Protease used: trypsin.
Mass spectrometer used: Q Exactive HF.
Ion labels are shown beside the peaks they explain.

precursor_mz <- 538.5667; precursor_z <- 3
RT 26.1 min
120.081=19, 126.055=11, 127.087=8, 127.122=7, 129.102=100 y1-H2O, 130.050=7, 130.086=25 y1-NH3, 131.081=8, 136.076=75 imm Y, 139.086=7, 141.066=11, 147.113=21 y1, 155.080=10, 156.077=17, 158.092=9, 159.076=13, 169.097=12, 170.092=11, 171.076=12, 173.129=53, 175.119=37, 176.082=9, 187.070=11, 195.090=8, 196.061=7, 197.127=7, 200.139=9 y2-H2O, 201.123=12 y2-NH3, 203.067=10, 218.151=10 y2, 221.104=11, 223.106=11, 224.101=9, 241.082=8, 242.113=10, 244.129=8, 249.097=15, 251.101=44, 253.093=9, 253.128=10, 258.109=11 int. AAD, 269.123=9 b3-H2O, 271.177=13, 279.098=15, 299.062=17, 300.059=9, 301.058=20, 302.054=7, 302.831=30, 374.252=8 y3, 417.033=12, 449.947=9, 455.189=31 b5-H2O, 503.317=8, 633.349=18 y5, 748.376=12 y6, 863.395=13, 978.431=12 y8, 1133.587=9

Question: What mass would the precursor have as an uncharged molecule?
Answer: It is 1612.678 Da, since (m/z − 1.00728) × 3 gives that value.

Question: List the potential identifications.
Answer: QSAADYDDDMQRAK, probability 99%

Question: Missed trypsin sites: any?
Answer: 1 (after R12).